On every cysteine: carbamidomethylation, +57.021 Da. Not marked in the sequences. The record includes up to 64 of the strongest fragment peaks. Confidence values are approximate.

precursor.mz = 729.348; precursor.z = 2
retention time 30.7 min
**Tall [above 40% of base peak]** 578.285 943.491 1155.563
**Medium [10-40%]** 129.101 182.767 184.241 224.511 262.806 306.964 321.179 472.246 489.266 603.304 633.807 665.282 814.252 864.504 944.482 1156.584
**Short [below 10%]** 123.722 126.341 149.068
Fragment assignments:
- y9, 943.491
- y11, 1155.563
- y11^2+, 578.285
- y5, 489.266
- y9^2+, 472.246
- y12-NH3^2+, 633.807
- y3, 321.179
- y1-H2O, 129.101
- y6, 603.304
Interpretation: SSQPDPDKNPASSK 90%
Modified residues: none
Chemical formula: C59H96N18O25
Monoisotopic mass: 1456.6794 Da
Explained intensity: 65%
Bond coverage: 5 of 13
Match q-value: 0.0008
Source protein: Proliferation marker protein Ki-67 (MKI67, P46013)
Residues the ladder does not order: S1-Q3, P4-D5, P6-K8, P10-A11, S12-K14

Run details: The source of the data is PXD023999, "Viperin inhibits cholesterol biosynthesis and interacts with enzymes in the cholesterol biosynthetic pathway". Organism of origin: Homo sapiens. The sample: strain: HEK293T; material: cells; genotype: 3x-FLAG-viperin overexpression; treatment: anti-FLAG pull-down; extract: anti-FLAG immunoprecipitation. Digest: trypsin. Spectra from Orbitrap Fusion, fragmentation method HCD.